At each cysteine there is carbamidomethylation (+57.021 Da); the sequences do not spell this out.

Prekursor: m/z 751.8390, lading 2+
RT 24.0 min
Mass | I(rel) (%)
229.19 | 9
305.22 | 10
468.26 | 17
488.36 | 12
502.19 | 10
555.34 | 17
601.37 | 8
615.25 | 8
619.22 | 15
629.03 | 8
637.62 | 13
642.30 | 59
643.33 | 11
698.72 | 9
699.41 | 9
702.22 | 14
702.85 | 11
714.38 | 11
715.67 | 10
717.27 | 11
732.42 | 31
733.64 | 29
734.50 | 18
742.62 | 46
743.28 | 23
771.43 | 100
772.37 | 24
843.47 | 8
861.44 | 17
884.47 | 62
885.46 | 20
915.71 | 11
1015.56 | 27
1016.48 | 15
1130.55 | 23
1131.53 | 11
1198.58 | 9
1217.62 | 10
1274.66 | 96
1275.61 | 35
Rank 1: VEGSDMIESSYTGK
Match confidence: 99%
Alternatives: none close
Formula: C62H99N15O26S
Calculated mass: 1501.6606 Da
Mass error: +1.9 ppm
Share of listed intensity explained: 80%
Backbone bonds with an ion: 10 of 13
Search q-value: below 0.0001
Measured neutral mass: 1501.663 Da
Peak identities:
305.22 y3
468.26 y4
555.34 y5
642.30 y6
771.43 y7
884.47 y8
1015.56 y9
1130.55 y10
1217.62 y11
1274.66 y12
229.19 b2
488.36 b5
619.22 b6
732.42 b7
861.44 b8
1198.58 b11
629.03 y12-H2O^2
601.37 b6-H2O
714.38 b7-H2O
843.47 b8-H2O
742.62 prec-H2O^2
643.33 y6 isotope
772.37 y7 isotope
885.46 y8 isotope
1016.48 y9 isotope
1131.53 y10 isotope
1275.61 y12 isotope

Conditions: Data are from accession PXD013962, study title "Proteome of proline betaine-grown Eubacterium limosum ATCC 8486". Sample species: Eubacterium limosum. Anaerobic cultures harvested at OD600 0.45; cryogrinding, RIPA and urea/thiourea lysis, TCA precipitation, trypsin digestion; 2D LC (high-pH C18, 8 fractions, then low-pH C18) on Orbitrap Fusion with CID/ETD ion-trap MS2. Sample conditions: strain: ATCC 8486; material: cells; medium: defined medium with 50 mM proline betaine; treatment: growth substrate proline betaine. Proteolysis: trypsin. MS used: Orbitrap Fusion. Low-resolution MS/MS; allow 0.5 m/z on fragment masses.